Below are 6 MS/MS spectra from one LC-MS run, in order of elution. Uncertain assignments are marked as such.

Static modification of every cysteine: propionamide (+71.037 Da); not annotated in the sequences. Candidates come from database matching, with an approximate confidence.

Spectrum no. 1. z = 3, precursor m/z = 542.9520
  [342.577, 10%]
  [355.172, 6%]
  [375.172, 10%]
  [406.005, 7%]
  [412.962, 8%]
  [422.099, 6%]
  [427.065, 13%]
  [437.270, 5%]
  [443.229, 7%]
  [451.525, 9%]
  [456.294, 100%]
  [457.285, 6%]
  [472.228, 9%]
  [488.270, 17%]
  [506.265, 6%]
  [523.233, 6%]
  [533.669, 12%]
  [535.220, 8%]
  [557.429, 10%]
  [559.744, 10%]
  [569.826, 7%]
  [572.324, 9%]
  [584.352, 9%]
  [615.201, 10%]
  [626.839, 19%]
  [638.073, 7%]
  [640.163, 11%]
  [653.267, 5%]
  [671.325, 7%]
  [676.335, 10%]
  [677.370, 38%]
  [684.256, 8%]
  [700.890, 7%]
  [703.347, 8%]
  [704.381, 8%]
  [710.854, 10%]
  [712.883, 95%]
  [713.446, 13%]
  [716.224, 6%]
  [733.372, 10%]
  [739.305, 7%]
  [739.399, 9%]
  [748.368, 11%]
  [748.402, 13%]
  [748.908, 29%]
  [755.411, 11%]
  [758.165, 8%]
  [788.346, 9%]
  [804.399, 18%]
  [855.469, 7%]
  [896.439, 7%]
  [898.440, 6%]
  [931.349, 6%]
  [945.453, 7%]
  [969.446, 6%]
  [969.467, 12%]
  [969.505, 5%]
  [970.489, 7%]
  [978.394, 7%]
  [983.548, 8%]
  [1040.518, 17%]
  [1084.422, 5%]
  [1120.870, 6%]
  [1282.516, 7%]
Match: MAATNRPNSIDPALR (0.99)
Chemical formula: C67H115N23O22S | Error: +2.1 ppm | Backbone bonds with an ion: 7 of 14 | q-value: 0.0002 | Protein's organism: Homo sapiens | Residues whose order the peaks leave open: R6-S9, I10-D11, P12-R15
Matched peaks:
  [342.577, 10%] = unassigned
  [355.172, 6%] = unassigned
  [375.172, 10%] = b4+
  [406.005, 7%] = unassigned
  [412.962, 8%] = unassigned
  [422.099, 6%] = unassigned
  [427.065, 13%] = unassigned
  [437.270, 5%] = unassigned
  [443.229, 7%] = unassigned
  [451.525, 9%] = unassigned
  [456.294, 100%] = y4+
  [457.285, 6%] = unassigned
  [472.228, 9%] = b9++
  [488.270, 17%] = unassigned
  [506.265, 6%] = unassigned
  [523.233, 6%] = unassigned
  [533.669, 12%] = unassigned
  [535.220, 8%] = unassigned
  [557.429, 10%] = unassigned
  [559.744, 10%] = unassigned
  [569.826, 7%] = y10++
  [572.324, 9%] = unassigned
  [584.352, 9%] = unassigned
  [615.201, 10%] = unassigned
  [626.839, 19%] = y11++
  [638.073, 7%] = unassigned
  [640.163, 11%] = unassigned
  [653.267, 5%] = unassigned
  [671.325, 7%] = unassigned
  [676.335, 10%] = unassigned
  [677.370, 38%] = y12++
  [684.256, 8%] = unassigned
  [700.890, 7%] = unassigned
  [703.347, 8%] = unassigned
  [704.381, 8%] = y13-NH3++
  [710.854, 10%] = unassigned
  [712.883, 95%] = y13++
  [713.446, 13%] = unassigned
  [716.224, 6%] = unassigned
  [733.372, 10%] = unassigned
  [739.305, 7%] = unassigned
  [739.399, 9%] = y14-H2O++
  [748.368, 11%] = unassigned
  [748.402, 13%] = y14++
  [748.908, 29%] = unassigned
  [755.411, 11%] = unassigned
  [758.165, 8%] = unassigned
  [788.346, 9%] = unassigned
  [804.399, 18%] = unassigned
  [855.469, 7%] = unassigned
  [896.439, 7%] = unassigned
  [898.440, 6%] = unassigned
  [931.349, 6%] = unassigned
  [945.453, 7%] = unassigned
  [969.446, 6%] = unassigned
  [969.467, 12%] = unassigned
  [969.505, 5%] = unassigned
  [970.489, 7%] = unassigned
  [978.394, 7%] = unassigned
  [983.548, 8%] = unassigned
  [1040.518, 17%] = unassigned
  [1084.422, 5%] = unassigned
  [1120.870, 6%] = unassigned
  [1282.516, 7%] = unassigned

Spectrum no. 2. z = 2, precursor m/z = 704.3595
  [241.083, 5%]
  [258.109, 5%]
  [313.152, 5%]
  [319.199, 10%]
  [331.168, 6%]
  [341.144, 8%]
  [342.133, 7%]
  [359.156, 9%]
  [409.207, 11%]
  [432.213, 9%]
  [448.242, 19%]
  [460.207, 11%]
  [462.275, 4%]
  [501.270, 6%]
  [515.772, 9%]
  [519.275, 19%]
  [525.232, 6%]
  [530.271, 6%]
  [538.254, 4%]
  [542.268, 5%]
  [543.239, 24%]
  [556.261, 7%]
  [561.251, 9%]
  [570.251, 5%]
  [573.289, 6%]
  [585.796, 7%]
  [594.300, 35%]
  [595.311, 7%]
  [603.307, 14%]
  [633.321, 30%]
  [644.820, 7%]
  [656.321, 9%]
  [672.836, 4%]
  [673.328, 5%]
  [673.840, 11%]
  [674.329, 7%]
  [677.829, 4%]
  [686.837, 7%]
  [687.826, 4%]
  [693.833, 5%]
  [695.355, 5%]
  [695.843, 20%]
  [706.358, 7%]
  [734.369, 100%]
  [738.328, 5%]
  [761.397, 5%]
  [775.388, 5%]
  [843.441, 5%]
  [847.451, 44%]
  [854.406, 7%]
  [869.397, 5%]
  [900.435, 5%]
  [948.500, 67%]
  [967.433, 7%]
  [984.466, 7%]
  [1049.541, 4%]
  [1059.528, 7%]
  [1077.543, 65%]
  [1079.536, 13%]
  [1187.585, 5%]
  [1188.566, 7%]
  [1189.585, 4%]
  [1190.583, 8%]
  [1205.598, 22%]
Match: TTQETITNAETAK (0.99)
Chemical formula: C57H98N16O25 | Error: +11.0 ppm | Backbone bonds with an ion: 9 of 12 | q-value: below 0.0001 | Protein's organism: Homo sapiens | Residues whose order the peaks leave open: T11-K13
Matched peaks:
  [241.083, 5%] = unassigned
  [258.109, 5%] = internal QE
  [313.152, 5%] = b3-H2O+
  [319.199, 10%] = y3+
  [331.168, 6%] = unassigned
  [341.144, 8%] = internal TQE-H2O
  [342.133, 7%] = unassigned
  [359.156, 9%] = internal TQE
  [409.207, 11%] = unassigned
  [432.213, 9%] = unassigned
  [448.242, 19%] = y4+
  [460.207, 11%] = b4+
  [462.275, 4%] = unassigned
  [501.270, 6%] = y5-H2O+
  [515.772, 9%] = unassigned
  [519.275, 19%] = y5+
  [525.232, 6%] = unassigned
  [530.271, 6%] = y10-H2O++
  [538.254, 4%] = unassigned
  [542.268, 5%] = unassigned
  [543.239, 24%] = b5-H2O+
  [556.261, 7%] = unassigned
  [561.251, 9%] = b5+
  [570.251, 5%] = unassigned
  [573.289, 6%] = unassigned
  [585.796, 7%] = unassigned
  [594.300, 35%] = y11-H2O++
  [595.311, 7%] = unassigned
  [603.307, 14%] = y11++
  [633.321, 30%] = y6+
  [644.820, 7%] = y12-H2O++
  [656.321, 9%] = b6-H2O+
  [672.836, 4%] = unassigned
  [673.328, 5%] = unassigned
  [673.840, 11%] = unassigned
  [674.329, 7%] = b6+
  [677.829, 4%] = unassigned
  [686.837, 7%] = unassigned
  [687.826, 4%] = unassigned
  [693.833, 5%] = unassigned
  [695.355, 5%] = precursor-H2O++
  [695.843, 20%] = precursor-NH3++
  [706.358, 7%] = unassigned
  [734.369, 100%] = y7+
  [738.328, 5%] = unassigned
  [761.397, 5%] = unassigned
  [775.388, 5%] = b7+
  [843.441, 5%] = unassigned
  [847.451, 44%] = y8+
  [854.406, 7%] = unassigned
  [869.397, 5%] = unassigned
  [900.435, 5%] = unassigned
  [948.500, 67%] = y9+
  [967.433, 7%] = unassigned
  [984.466, 7%] = unassigned
  [1049.541, 4%] = unassigned
  [1059.528, 7%] = y10-H2O+
  [1077.543, 65%] = y10+
  [1079.536, 13%] = unassigned
  [1187.585, 5%] = y11-H2O+
  [1188.566, 7%] = y11-NH3+
  [1189.585, 4%] = unassigned
  [1190.583, 8%] = unassigned
  [1205.598, 22%] = y11+

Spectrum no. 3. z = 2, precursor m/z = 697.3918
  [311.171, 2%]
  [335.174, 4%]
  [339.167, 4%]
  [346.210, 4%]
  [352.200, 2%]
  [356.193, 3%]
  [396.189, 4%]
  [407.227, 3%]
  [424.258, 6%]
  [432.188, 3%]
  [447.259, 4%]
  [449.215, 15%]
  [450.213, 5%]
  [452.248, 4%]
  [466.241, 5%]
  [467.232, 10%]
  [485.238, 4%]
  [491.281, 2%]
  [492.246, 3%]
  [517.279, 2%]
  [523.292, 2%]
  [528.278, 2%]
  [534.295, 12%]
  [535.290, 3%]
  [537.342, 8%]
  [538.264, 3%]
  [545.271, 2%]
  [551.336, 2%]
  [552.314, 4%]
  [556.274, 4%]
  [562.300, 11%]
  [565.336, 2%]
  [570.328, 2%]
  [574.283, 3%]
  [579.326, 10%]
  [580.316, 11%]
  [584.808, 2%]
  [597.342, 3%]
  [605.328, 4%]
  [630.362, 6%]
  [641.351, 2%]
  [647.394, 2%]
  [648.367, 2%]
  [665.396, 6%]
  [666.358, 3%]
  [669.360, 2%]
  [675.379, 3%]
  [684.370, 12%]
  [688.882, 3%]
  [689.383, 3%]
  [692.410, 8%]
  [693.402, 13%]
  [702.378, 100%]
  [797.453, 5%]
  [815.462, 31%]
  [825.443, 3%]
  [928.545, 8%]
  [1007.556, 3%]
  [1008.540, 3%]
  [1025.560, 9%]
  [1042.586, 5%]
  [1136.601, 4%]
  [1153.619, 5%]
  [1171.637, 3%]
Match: not identified

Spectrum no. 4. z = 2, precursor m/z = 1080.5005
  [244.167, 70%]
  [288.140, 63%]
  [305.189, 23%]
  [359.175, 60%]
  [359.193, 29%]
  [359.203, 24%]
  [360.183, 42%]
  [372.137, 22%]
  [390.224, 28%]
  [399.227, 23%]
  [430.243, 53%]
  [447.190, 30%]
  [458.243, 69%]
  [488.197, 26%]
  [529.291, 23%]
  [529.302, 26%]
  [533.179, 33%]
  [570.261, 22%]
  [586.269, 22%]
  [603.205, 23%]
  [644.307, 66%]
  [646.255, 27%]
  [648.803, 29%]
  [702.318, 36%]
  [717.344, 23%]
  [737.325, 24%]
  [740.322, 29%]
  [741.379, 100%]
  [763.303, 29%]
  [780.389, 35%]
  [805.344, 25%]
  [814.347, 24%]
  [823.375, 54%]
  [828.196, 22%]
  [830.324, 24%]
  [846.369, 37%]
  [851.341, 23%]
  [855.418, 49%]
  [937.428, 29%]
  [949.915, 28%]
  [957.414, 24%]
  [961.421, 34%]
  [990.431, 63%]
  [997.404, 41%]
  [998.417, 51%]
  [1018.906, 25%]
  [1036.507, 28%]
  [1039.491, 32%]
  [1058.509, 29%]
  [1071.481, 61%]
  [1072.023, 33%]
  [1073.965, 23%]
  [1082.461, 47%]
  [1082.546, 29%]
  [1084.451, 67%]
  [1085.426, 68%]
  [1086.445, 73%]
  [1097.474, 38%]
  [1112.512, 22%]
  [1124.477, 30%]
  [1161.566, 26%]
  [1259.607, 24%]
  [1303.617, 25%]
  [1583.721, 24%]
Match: CIAVGESDGSIW[+15.9949]NPDGIDPK (0.70)
Matched peaks:
  [244.167, 70%] = y2+
  [288.140, 63%] = b2+
  [305.189, 23%] = unassigned
  [359.175, 60%] = b3+
  [359.193, 29%] = y3+
  [359.203, 24%] = unassigned
  [360.183, 42%] = unassigned
  [372.137, 22%] = unassigned
  [390.224, 28%] = unassigned
  [399.227, 23%] = unassigned
  [430.243, 53%] = unassigned
  [447.190, 30%] = unassigned
  [458.243, 69%] = b4+
  [488.197, 26%] = unassigned
  [529.291, 23%] = unassigned
  [529.302, 26%] = y5+
  [533.179, 33%] = unassigned
  [570.261, 22%] = unassigned
  [586.269, 22%] = unassigned
  [603.205, 23%] = unassigned
  [644.307, 66%] = b6+
  [646.255, 27%] = unassigned
  [648.803, 29%] = y12-H2O++
  [702.318, 36%] = unassigned
  [717.344, 23%] = unassigned
  [737.325, 24%] = unassigned
  [740.322, 29%] = unassigned
  [741.379, 100%] = y7+
  [763.303, 29%] = unassigned
  [780.389, 35%] = unassigned
  [805.344, 25%] = unassigned
  [814.347, 24%] = unassigned
  [823.375, 54%] = y15++
  [828.196, 22%] = unassigned
  [830.324, 24%] = unassigned
  [846.369, 37%] = b8+
  [851.341, 23%] = unassigned
  [855.418, 49%] = y8+
  [937.428, 29%] = unassigned
  [949.915, 28%] = unassigned
  [957.414, 24%] = unassigned
  [961.421, 34%] = unassigned
  [990.431, 63%] = b10+
  [997.404, 41%] = unassigned
  [998.417, 51%] = unassigned
  [1018.906, 25%] = unassigned
  [1036.507, 28%] = unassigned
  [1039.491, 32%] = y9-H2O+
  [1058.509, 29%] = unassigned
  [1071.481, 61%] = precursor-H2O++
  [1072.023, 33%] = unassigned
  [1073.965, 23%] = unassigned
  [1082.461, 47%] = unassigned
  [1082.546, 29%] = unassigned
  [1084.451, 67%] = unassigned
  [1085.426, 68%] = unassigned
  [1086.445, 73%] = unassigned
  [1097.474, 38%] = unassigned
  [1112.512, 22%] = unassigned
  [1124.477, 30%] = unassigned
  [1161.566, 26%] = unassigned
  [1259.607, 24%] = unassigned
  [1303.617, 25%] = unassigned
  [1583.721, 24%] = unassigned

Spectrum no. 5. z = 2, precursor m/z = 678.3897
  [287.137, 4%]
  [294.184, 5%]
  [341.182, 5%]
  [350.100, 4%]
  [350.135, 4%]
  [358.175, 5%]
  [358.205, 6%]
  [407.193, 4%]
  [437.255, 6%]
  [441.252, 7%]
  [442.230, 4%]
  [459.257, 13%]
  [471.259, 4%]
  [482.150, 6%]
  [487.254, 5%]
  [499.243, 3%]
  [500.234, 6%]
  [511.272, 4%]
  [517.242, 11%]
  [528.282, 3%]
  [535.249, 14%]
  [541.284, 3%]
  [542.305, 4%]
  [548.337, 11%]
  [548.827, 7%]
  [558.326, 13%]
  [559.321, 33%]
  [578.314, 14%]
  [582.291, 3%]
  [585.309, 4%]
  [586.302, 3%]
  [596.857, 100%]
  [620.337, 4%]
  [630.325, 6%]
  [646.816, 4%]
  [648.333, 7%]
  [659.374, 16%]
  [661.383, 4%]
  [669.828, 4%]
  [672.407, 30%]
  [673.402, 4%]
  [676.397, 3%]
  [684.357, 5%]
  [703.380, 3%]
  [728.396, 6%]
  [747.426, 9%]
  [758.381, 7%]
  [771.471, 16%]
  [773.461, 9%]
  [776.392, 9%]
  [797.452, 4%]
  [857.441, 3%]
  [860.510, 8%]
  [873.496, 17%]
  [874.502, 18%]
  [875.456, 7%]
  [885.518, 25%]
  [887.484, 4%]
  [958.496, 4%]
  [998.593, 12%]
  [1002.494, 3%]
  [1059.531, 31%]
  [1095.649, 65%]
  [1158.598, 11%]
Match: YPPINVLPSLSR (0.99)
Chemical formula: C63H102N16O17 | Error: +2.9 ppm | Backbone bonds with an ion: 7 of 11 | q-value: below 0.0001 | Residues whose order the peaks leave open: P8-R12
Matched peaks:
  [287.137, 4%] = unassigned
  [294.184, 5%] = unassigned
  [341.182, 5%] = unassigned
  [350.100, 4%] = unassigned
  [350.135, 4%] = unassigned
  [358.175, 5%] = b3+
  [358.205, 6%] = y3-NH3+
  [407.193, 4%] = unassigned
  [437.255, 6%] = unassigned
  [441.252, 7%] = unassigned
  [442.230, 4%] = unassigned
  [459.257, 13%] = unassigned
  [471.259, 4%] = b4+
  [482.150, 6%] = unassigned
  [487.254, 5%] = unassigned
  [499.243, 3%] = unassigned
  [500.234, 6%] = unassigned
  [511.272, 4%] = unassigned
  [517.242, 11%] = unassigned
  [528.282, 3%] = unassigned
  [535.249, 14%] = unassigned
  [541.284, 3%] = unassigned
  [542.305, 4%] = unassigned
  [548.337, 11%] = y10++
  [548.827, 7%] = unassigned
  [558.326, 13%] = unassigned
  [559.321, 33%] = y5+
  [578.314, 14%] = unassigned
  [582.291, 3%] = unassigned
  [585.309, 4%] = b5+
  [586.302, 3%] = unassigned
  [596.857, 100%] = y11++
  [620.337, 4%] = unassigned
  [630.325, 6%] = unassigned
  [646.816, 4%] = unassigned
  [648.333, 7%] = unassigned
  [659.374, 16%] = unassigned
  [661.383, 4%] = unassigned
  [669.828, 4%] = unassigned
  [672.407, 30%] = y6+
  [673.402, 4%] = unassigned
  [676.397, 3%] = unassigned
  [684.357, 5%] = unassigned
  [703.380, 3%] = unassigned
  [728.396, 6%] = unassigned
  [747.426, 9%] = unassigned
  [758.381, 7%] = unassigned
  [771.471, 16%] = y7+
  [773.461, 9%] = unassigned
  [776.392, 9%] = unassigned
  [797.452, 4%] = b7+
  [857.441, 3%] = unassigned
  [860.510, 8%] = unassigned
  [873.496, 17%] = unassigned
  [874.502, 18%] = unassigned
  [875.456, 7%] = unassigned
  [885.518, 25%] = y8+
  [887.484, 4%] = unassigned
  [958.496, 4%] = unassigned
  [998.593, 12%] = y9+
  [1002.494, 3%] = unassigned
  [1059.531, 31%] = unassigned
  [1095.649, 65%] = y10+
  [1158.598, 11%] = unassigned

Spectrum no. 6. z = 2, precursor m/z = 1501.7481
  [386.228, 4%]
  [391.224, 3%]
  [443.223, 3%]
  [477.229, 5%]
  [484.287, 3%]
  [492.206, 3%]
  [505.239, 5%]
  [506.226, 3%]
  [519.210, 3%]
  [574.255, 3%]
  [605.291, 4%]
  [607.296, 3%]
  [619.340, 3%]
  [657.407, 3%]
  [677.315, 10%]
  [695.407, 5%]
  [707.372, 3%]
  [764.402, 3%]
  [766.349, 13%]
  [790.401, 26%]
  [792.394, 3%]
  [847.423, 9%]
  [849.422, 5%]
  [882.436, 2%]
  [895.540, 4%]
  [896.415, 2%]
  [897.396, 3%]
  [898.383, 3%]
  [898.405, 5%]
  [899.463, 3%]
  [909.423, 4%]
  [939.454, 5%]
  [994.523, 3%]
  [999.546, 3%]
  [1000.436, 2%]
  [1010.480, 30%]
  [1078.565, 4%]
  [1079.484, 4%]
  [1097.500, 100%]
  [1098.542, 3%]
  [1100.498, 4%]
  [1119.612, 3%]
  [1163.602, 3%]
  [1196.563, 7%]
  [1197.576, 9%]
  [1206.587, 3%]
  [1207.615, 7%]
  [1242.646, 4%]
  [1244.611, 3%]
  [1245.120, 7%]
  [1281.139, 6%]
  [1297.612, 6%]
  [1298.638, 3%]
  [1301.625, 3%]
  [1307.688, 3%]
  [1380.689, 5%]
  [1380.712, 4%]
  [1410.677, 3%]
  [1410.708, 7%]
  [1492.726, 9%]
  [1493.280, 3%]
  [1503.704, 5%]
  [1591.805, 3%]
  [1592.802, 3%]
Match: EIAEAYLGYPVTN[+0.9840]AVITVPAYFNDSQR (0.50); EIAEAYLGYPVTNAVITVPAYFNDSQR with an M+1 precursor (0.40)
The extra dalton could be deamidation or an isotope peak.
Protein's organism: Homo sapiens
Matched peaks (top candidate):
  [386.228, 4%] = unassigned
  [391.224, 3%] = unassigned
  [443.223, 3%] = unassigned
  [477.229, 5%] = unassigned
  [484.287, 3%] = unassigned
  [492.206, 3%] = unassigned
  [505.239, 5%] = y4+
  [506.226, 3%] = unassigned
  [519.210, 3%] = unassigned
  [574.255, 3%] = unassigned
  [605.291, 4%] = unassigned
  [607.296, 3%] = unassigned
  [619.340, 3%] = unassigned
  [657.407, 3%] = unassigned
  [677.315, 10%] = b6+
  [695.407, 5%] = unassigned
  [707.372, 3%] = unassigned
  [764.402, 3%] = unassigned
  [766.349, 13%] = y6+
  [790.401, 26%] = b7+
  [792.394, 3%] = unassigned
  [847.423, 9%] = b8+
  [849.422, 5%] = unassigned
  [882.436, 2%] = unassigned
  [895.540, 4%] = unassigned
  [896.415, 2%] = unassigned
  [897.396, 3%] = unassigned
  [898.383, 3%] = unassigned
  [898.405, 5%] = unassigned
  [899.463, 3%] = unassigned
  [909.423, 4%] = unassigned
  [939.454, 5%] = unassigned
  [994.523, 3%] = unassigned
  [999.546, 3%] = unassigned
  [1000.436, 2%] = y8+
  [1010.480, 30%] = b9+
  [1078.565, 4%] = unassigned
  [1079.484, 4%] = y9-H2O+
  [1097.500, 100%] = y9+
  [1098.542, 3%] = y20-NH3++
  [1100.498, 4%] = unassigned
  [1119.612, 3%] = unassigned
  [1163.602, 3%] = y21++
  [1196.563, 7%] = y10+
  [1197.576, 9%] = y10+ isotope
  [1206.587, 3%] = b11+
  [1207.615, 7%] = unassigned
  [1242.646, 4%] = unassigned
  [1244.611, 3%] = unassigned
  [1245.120, 7%] = y22++
  [1281.139, 6%] = unassigned
  [1297.612, 6%] = y11+
  [1298.638, 3%] = unassigned
  [1301.625, 3%] = unassigned
  [1307.688, 3%] = unassigned
  [1380.689, 5%] = y25++
  [1380.712, 4%] = unassigned
  [1410.677, 3%] = unassigned
  [1410.708, 7%] = y12+
  [1492.726, 9%] = precursor-H2O++
  [1493.280, 3%] = unassigned
  [1503.704, 5%] = unassigned
  [1591.805, 3%] = unassigned
  [1592.802, 3%] = b15+

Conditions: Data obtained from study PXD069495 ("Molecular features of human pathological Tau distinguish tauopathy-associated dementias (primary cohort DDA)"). Sample from Homo sapiens. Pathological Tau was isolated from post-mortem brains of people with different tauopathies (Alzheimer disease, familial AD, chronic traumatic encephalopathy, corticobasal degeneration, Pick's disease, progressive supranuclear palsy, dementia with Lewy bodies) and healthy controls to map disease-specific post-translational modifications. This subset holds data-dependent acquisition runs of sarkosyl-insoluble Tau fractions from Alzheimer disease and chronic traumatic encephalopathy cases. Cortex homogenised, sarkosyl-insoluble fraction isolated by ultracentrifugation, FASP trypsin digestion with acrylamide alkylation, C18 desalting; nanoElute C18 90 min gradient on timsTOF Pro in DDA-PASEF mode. Sample details: material: cerebral cortex; clinical group: Alzheimer disease; extract: sarkosyl-insoluble fraction. The peptides come from proteins digested with trypsin. Measured on timsTOF Pro.